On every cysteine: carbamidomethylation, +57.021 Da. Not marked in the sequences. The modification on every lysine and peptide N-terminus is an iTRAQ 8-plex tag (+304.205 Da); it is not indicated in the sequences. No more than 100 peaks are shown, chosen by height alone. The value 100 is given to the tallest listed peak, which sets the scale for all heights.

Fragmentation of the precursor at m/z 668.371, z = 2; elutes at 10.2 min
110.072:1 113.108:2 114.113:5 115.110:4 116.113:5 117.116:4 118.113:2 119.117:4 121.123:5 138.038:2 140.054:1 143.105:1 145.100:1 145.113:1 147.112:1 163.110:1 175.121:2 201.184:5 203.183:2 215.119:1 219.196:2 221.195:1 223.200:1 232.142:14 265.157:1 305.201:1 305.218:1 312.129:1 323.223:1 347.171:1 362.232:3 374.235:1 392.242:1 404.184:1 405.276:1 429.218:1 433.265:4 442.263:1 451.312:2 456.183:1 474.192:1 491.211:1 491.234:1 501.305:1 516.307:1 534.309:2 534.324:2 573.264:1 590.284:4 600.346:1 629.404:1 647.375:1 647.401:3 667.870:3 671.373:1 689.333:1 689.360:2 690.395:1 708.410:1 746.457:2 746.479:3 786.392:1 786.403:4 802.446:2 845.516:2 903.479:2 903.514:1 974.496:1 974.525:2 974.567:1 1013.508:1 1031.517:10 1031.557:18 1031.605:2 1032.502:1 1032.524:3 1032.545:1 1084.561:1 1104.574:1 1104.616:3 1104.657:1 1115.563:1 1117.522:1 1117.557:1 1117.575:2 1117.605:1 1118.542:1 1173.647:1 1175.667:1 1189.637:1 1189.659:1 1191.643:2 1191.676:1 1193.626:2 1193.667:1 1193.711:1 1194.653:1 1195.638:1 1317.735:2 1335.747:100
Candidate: GATLVVSGDGR
Certainty: confident
Modifications: only the fixed ones; Molecular formula: C49[13C]7H98N17[15N]O19; Calculated monoisotopic mass: 1334.7461 Da; Matched intensity: 60%; Bond coverage: 10 of 10; Taxon: Arachis hypogaea; Observed mass: 1334.727 Da; Order not shown by the fragments: none
Assigned peaks: 175.121 (y1); 232.142 (y2); 347.171 (y3); 404.184 (y4); 491.211 (y5); 590.284 (y6); 689.360 (y7); 802.446 (y8); 903.479 (y9); 974.525 (y10); 362.232 (b1); 433.265 (b2); 534.324 (b3); 647.401 (b4); 746.479 (b5); 1104.616 (b9); 474.192 (y5-NH3); 573.264 (y6-NH3); 516.307 (b3-H2O); 629.404 (b4-H2O); 405.276 (a2); 1335.747 (prec); 113.108 (tag reporter); 114.113 (tag reporter); 115.110 (tag reporter); 116.113 (tag reporter); 117.116 (tag reporter); 118.113 (tag reporter); 119.117 (tag reporter); 121.123 (tag reporter)

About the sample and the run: The sample was taken from Arachis hypogaea. Sample details: run type: fraction series; material: shell; extract: high-pH reversed-phase peptide fraction; itraq channels: mixed treatment conditions. Proteolysis: trypsin. What were the spectra measured on? TripleTOF 5600.